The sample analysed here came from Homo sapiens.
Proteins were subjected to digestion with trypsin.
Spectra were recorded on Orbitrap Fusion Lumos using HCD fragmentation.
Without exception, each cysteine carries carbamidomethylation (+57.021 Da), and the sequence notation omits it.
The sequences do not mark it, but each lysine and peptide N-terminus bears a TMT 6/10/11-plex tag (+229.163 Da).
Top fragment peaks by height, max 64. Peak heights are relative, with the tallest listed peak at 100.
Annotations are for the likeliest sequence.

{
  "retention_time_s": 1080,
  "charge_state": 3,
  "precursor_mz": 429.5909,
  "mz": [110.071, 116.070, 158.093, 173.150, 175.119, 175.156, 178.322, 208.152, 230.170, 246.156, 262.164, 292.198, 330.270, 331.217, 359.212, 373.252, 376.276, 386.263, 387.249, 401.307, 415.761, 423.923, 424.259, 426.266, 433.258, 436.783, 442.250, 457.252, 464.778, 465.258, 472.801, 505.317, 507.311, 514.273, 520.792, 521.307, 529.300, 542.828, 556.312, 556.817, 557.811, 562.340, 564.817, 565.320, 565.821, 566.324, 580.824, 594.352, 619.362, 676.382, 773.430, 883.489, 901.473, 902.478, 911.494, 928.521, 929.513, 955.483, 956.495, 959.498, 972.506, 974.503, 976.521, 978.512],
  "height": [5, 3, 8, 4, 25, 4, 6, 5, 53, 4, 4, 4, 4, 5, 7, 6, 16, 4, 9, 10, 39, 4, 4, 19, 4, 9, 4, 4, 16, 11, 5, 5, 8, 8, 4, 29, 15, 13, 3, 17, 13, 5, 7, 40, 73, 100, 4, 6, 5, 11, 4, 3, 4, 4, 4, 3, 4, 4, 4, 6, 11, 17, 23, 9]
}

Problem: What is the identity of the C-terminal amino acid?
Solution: Arginine (R)

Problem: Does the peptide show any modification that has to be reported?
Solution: No.

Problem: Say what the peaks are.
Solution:
158.093: y1-NH3
175.119: y1
230.170: whole tag
246.156: y2
331.217: a1
359.212: b1
387.249: b3(2+)
415.761: b4(2+)
457.252: y4
464.778: y7(2+)
514.273: y5
521.307: b6(2+)

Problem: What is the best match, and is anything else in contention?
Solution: EGKGPNAR
Est. probability: 98%

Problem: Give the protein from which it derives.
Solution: Chromodomain-helicase-DNA-binding protein 4 (CHD4, Q14839), residues 264 to 271.

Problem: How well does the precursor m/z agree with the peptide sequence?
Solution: Theoretical m/z 429.5909; mass error 0.0 ppm.

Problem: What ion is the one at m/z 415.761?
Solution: Ion: b4(2+). m/z: 415.761. Corresponds to the first 4 residues (EGKG), charge 2+.